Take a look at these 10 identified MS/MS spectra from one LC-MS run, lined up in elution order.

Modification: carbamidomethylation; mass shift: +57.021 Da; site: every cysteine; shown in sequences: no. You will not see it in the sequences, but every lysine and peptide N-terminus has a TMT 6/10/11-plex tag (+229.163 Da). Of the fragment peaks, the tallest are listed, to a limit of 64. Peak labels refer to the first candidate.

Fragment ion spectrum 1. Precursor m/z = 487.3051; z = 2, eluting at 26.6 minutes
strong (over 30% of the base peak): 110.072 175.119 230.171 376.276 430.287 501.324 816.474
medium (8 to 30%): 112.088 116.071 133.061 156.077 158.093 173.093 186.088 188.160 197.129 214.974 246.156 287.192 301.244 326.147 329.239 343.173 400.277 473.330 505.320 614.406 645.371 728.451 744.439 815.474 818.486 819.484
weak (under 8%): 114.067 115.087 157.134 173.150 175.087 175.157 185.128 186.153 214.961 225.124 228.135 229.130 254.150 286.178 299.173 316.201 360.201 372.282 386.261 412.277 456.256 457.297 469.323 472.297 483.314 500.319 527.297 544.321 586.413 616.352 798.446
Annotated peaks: y1 = 175.119, y2 = 246.156, y3 = 360.201, y5 = 544.321, y6 = 645.371, b1 = 329.239, b2 = 430.287, b3 = 501.324, b4 = 614.406, b5 = 728.451, y1-NH3 = 158.093, y2-NH3 = 229.130, y3-NH3 = 343.173, y4-NH3 = 456.256, y5-NH3 = 527.297, b2-H2O = 412.277, b3-H2O = 483.314, a1 = 301.244, a3 = 473.330, a4 = 586.413, internal-TAI = 286.178, internal-AIN = 299.173, immonium R-NH3 = 112.088, cleaved tag = 230.171
Leading candidate: VTAINAR
Probability correct: 99%

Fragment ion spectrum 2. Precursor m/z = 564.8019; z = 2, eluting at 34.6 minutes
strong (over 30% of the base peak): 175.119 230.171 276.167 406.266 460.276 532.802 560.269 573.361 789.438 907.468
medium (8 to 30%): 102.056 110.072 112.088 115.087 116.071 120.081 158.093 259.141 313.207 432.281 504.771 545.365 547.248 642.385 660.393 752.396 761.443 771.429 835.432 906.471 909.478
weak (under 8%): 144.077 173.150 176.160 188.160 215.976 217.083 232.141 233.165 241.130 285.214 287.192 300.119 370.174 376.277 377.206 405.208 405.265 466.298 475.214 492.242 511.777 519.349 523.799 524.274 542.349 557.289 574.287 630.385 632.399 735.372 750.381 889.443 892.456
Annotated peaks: y1 = 175.119, y2 = 276.167, y3 = 405.208, y4 = 492.242, y6 = 752.396, b1 = 377.206, b2 = 524.274, y1-NH3 = 158.093, y2-NH3 = 259.141, y4-NH3 = 475.214, y6-NH3 = 735.372, b2-CH4SO = 460.276, b3-CH4SO = 573.361, b4-CH4SO = 660.393, b5-CH4SO = 789.438, precursor-CH4SO²⁺ = 532.802, immonium E = 102.056, immonium R-NH3 = 112.088, immonium F = 120.081, cleaved tag = 230.171
Leading candidate: M[Oxidation]FISETR
Probability correct: 99%

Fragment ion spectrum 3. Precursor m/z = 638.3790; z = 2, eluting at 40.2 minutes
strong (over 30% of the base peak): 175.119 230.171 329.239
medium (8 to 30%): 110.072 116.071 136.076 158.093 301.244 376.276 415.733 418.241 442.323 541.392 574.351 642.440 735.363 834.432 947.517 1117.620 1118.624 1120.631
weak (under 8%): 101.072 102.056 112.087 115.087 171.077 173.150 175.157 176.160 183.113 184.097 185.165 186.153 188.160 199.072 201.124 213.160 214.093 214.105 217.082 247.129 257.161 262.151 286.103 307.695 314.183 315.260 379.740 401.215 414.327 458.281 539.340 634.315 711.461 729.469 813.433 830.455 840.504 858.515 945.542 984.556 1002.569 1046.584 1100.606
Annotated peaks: y1 = 175.119, y4 = 418.241, y6 = 634.315, y7 = 735.363, y8 = 834.432, y9 = 947.517, b1 = 329.239, b2 = 442.323, b3 = 541.392, b4 = 642.440, b5 = 729.469, b6 = 858.515, b7 = 945.542, b8 = 1002.569, y1-NH3 = 158.093, y2-NH3 = 257.161, y3-NH3 = 314.183, y4-NH3 = 401.215, b5-H2O = 711.461, b6-H2O = 840.504, b8-H2O = 984.556, a1 = 301.244, a2 = 414.327, internal-VT-H2O = 183.113, internal-IV-CO = 185.165, internal-SE-H2O = 199.072, internal-VT = 201.124, internal-IV = 213.160, internal-SE = 217.082, immonium E = 102.056, immonium R-NH3 = 112.087, cleaved tag = 230.171
Leading candidate: VIVTSESGVR
Probability correct: 99%

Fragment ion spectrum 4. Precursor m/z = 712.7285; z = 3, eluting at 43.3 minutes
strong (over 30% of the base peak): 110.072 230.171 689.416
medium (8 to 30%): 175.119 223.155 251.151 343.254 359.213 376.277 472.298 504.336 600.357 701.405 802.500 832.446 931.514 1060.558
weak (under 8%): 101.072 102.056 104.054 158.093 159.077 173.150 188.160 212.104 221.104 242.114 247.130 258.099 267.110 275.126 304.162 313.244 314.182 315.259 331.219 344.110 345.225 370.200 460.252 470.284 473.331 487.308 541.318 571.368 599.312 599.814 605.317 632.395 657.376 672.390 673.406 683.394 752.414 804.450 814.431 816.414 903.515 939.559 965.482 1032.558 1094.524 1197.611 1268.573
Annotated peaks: y1 = 376.277, y2 = 504.336, y3 = 632.395, y4 = 689.416, y5 = 802.500, y6 = 939.559, y6²⁺ = 470.284, b1 = 359.213, b2 = 472.298, b3 = 600.357, b4 = 701.405, b5 = 832.446, b6 = 931.514, b7 = 1060.558, b8 = 1197.611, b8²⁺ = 599.312, y2-NH3 = 487.308, y4-NH3 = 672.390, b4-H2O = 683.394, b5-H2O = 814.431, a1 = 331.219, a4 = 673.406, a5 = 804.450, a6 = 903.515, a7 = 1032.558, internal-HL-CO = 223.155, internal-HH-CO = 247.130, internal-HL = 251.151, internal-EH = 267.110, internal-HH = 275.126, immonium Q = 101.072, immonium E = 102.056, immonium M = 104.054, immonium H = 110.072, cleaved tag = 230.171, b8²⁺ M+1 = 599.814
Leading candidate: ELQTMVEHHLGQQK
Probability correct: 99%

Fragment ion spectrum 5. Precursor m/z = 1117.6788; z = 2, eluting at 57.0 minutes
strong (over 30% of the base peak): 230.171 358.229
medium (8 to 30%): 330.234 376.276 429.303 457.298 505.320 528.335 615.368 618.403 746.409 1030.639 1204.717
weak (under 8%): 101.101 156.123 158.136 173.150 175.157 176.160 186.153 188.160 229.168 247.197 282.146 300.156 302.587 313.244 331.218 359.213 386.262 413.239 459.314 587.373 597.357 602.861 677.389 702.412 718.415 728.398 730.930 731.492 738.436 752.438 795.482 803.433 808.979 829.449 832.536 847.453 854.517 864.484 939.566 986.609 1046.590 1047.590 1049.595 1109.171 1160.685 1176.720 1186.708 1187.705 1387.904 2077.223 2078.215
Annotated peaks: y1 = 376.276, y2 = 505.320, y3 = 618.403, y4 = 731.492, y5 = 832.536, y7 = 1030.639, y8 = 1387.904, b1 = 358.229, b2 = 457.298, b3 = 528.335, b4 = 615.368, b5 = 746.409, b6 = 847.453, b7 = 1204.717, b7²⁺ = 602.861, b10²⁺ = 752.438, b11²⁺ = 808.979, b4-H2O = 597.357, b5-H2O = 728.398, b6-H2O = 829.449, b7-H2O = 1186.708, a1 = 330.234, a2 = 429.303, a4 = 587.373, a5 = 718.415, a7 = 1176.720, precursor-NH3²⁺ = 1109.171, internal-PTT-H2O = 282.146, internal-PTT = 300.156, internal-PTTI = 413.239, internal-TK = 459.314, internal-SMTK = 677.389, cleaved tag = 230.171, b7-H2O M+1 = 1187.705
Leading candidate: QVASMTKPTTIIEK
Probability correct: 99%

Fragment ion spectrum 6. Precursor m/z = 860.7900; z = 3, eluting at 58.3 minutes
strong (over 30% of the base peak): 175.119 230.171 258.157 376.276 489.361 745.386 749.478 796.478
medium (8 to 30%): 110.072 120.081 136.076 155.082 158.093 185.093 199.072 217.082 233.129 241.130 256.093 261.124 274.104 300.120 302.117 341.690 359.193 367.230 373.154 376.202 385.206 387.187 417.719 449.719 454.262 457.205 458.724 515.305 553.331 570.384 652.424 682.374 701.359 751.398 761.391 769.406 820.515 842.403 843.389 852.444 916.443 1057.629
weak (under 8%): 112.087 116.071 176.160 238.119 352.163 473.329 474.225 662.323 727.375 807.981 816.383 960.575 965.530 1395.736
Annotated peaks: y1 = 376.276, y2 = 489.361, y3 = 652.424, y4 = 749.478, y5 = 820.515, b1 = 367.230, b2 = 454.262, b3 = 553.331, b4 = 682.374, b4²⁺ = 341.690, b5 = 769.406, b5²⁺ = 385.206, b6 = 916.443, b6²⁺ = 458.724, y7-CH4SO = 960.575, y8-CH4SO = 1057.629, b5-H2O = 751.398, b5-H2O²⁺ = 376.202, b6-CH4SO = 852.444, b6-H2O²⁺ = 449.719, b7-CH4SO = 965.530, b11-CH4SO = 1395.736, internal-PGM[Oxidation] = 302.117, internal-PGM[Oxidation]A = 373.154, immonium H = 110.072, immonium Y = 136.076, cleaved tag = 230.171
Leading candidate: HSVESM[Oxidation]ITTLDPGM[Oxidation]APYIK
Probability correct: 99%

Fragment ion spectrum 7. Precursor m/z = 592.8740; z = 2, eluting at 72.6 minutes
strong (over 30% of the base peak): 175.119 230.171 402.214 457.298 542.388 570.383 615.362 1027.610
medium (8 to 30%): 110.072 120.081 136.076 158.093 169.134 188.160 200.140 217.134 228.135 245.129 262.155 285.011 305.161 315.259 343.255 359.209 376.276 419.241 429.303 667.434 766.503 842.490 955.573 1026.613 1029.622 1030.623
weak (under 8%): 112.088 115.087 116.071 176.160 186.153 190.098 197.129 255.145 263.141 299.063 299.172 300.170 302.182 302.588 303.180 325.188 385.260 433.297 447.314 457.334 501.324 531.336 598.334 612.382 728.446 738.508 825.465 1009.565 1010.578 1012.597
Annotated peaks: y1 = 175.119, y3 = 419.241, y5 = 615.362, y6 = 728.446, y7 = 842.490, b1 = 343.255, b2 = 457.298, b3 = 570.383, b4 = 667.434, b5 = 766.503, y1-NH3 = 158.093, y2-NH3 = 305.161, y3-NH3 = 402.214, y5-NH3 = 598.334, y7-NH3 = 825.465, a1 = 315.259, a2 = 429.303, a3 = 542.388, a5 = 738.508, internal-PV-CO = 169.134, internal-PV = 197.129, internal-NI-CO = 200.140, internal-PF-CO = 217.134, internal-NI = 228.135, internal-PF = 245.129, internal-NIP = 325.188, immonium R-NH3 = 112.088, immonium F = 120.081, cleaved tag = 230.171
Leading candidate: LNIPVPFR
Probability correct: 99%

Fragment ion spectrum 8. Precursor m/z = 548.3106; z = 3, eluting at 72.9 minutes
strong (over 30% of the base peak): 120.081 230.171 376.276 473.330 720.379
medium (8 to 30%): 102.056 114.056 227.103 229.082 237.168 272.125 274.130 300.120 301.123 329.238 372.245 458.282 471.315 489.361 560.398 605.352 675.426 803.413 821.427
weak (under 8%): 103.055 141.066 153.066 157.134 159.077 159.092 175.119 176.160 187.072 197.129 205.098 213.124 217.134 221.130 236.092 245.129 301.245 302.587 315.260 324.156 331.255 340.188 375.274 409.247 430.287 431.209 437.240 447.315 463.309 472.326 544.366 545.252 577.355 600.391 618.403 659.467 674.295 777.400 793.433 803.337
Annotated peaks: y1 = 376.276, y2 = 489.361, y3 = 618.403, y4 = 675.426, b1 = 329.238, b2 = 458.282, b3 = 605.352, b4 = 720.379, b5 = 821.427, y3-H2O = 600.391, b5-H2O = 803.413, a1 = 301.245, a2 = 430.287, a3 = 577.355, a5 = 793.433, internal-GE-CO = 159.077, internal-GE = 187.072, internal-FG = 205.098, immonium E = 102.056, immonium F = 120.081, cleaved tag = 230.171
Leading candidate: VEFDTFGELK
Probability correct: 99%

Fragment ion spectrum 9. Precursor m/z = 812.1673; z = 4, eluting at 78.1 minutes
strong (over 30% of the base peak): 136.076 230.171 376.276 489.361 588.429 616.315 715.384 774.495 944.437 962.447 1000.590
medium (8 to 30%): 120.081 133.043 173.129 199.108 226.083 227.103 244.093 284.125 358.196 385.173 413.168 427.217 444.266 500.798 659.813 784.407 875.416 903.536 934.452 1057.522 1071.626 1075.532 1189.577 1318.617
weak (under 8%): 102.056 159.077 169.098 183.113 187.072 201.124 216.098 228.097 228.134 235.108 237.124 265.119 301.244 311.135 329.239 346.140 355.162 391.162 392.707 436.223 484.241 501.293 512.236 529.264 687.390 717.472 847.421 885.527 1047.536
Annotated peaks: y1 = 376.276, y2 = 489.361, y3 = 588.429, y4 = 717.472, y5 = 774.495, y6 = 903.536, y7 = 1000.590, y7²⁺ = 500.798, y8 = 1071.626, b1 = 329.239, b2 = 444.266, b3 = 501.293, b4 = 616.315, b5 = 715.384, b6 = 875.416, b7 = 962.447, b8 = 1075.532, b9 = 1189.577, b10 = 1318.617, y6-H2O = 885.527, b7-H2O = 944.437, b8-H2O = 1057.522, a1 = 301.244, a5 = 687.390, a6 = 847.421, a7 = 934.452, a8 = 1047.536, internal-TG = 159.077, internal-AP = 169.098, internal-SL-CO = 173.129, internal-SL-H2O = 183.113, internal-EG = 187.072, internal-PE-CO = 199.108, internal-SL = 201.124, internal-NE-CO = 216.098, internal-NE-H2O = 226.083, internal-PE = 227.103, internal-LN = 228.134, internal-FS = 235.108, internal-TY-CO = 237.124, internal-NE = 244.093, internal-TY = 265.119, internal-PEG = 284.125, internal-APEG = 355.162, internal-NEF = 391.162, internal-PEGE = 413.168, internal-PEGEV = 512.236, immonium E = 102.056, immonium F = 120.081, immonium C(cam) = 133.043, immonium Y = 136.076, cleaved tag = 230.171
Leading candidate: VDGDVCSLNEFSITGSTYAPEGEVLK
Probability correct: 99%

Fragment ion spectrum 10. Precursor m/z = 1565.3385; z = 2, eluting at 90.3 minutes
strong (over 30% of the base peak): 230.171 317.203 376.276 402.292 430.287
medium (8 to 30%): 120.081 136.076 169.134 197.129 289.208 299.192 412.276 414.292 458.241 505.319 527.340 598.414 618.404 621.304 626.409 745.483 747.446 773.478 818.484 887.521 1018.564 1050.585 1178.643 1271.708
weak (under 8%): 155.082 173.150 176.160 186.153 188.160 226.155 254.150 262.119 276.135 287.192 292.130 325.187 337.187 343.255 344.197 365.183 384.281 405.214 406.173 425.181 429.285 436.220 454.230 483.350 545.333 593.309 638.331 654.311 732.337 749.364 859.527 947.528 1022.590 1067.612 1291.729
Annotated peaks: y1 = 376.276, y2 = 505.319, y3 = 618.404, y4 = 747.446, y5 = 818.484, y6 = 947.528, y7 = 1018.564, y10 = 1271.708, b1 = 317.203, b2 = 430.287, b3 = 527.340, b4 = 626.409, b5 = 773.478, b6 = 887.521, b7 = 1050.585, b8 = 1178.643, b9 = 1291.729, b2-H2O = 412.276, a1 = 289.208, a2 = 402.292, a4 = 598.414, a5 = 745.483, a6 = 859.527, a7 = 1022.590, internal-PG = 155.082, internal-PV-CO = 169.134, internal-PV = 197.129, internal-PGV = 254.150, internal-FN = 262.119, internal-FQ = 276.135, internal-YQ = 292.130, internal-PGVA = 325.187, internal-PVF = 344.197, internal-YQL = 405.214, internal-NYQ = 406.173, internal-FNY = 425.181, internal-PGVAE = 454.230, internal-PVFN = 458.241, internal-PVFNY = 621.304, internal-PVFNYQ = 749.364, immonium F = 120.081, immonium Y = 136.076, cleaved tag = 230.171
Leading candidate: SIPVFNYQLYFQEPGVAEAELEK
Probability correct: 99%

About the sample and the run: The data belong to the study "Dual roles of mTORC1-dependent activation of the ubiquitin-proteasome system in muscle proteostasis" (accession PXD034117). The sample was sourced from Mus musculus. Recorded for this sample: material: skeletal muscle. The proteins underwent trypsin digestion. The data come from Q Exactive HF.